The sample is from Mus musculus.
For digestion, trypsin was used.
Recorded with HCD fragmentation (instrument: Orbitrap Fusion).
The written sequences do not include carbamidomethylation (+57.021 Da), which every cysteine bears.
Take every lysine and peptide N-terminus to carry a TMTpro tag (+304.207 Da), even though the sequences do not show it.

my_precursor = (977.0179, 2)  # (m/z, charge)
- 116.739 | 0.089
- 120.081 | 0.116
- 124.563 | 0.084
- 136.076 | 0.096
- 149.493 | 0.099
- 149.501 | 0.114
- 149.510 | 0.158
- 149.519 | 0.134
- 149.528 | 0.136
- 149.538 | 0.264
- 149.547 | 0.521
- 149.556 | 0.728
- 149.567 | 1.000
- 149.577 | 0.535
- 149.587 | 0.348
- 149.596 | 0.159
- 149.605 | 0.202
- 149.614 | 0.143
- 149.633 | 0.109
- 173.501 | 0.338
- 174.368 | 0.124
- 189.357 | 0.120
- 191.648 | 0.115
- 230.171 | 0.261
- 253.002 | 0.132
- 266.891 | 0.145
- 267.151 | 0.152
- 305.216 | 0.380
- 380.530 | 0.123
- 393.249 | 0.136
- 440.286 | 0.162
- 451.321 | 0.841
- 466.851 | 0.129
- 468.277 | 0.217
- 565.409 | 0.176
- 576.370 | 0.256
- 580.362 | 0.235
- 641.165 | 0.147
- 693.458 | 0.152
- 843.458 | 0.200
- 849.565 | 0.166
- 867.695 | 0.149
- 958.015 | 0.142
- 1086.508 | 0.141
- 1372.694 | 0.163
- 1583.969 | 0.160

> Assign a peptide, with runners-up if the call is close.
YIFDADCALEK (confidence 0.99)

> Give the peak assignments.
451.32: y(1), 305.22: intact tag, 580.36: y(2), 468.28: b(1), 843.46: b(4), 1372.69: y(9), 440.29: a(1), 693.46: y(3), 120.08: imm. F, 136.08: imm. Y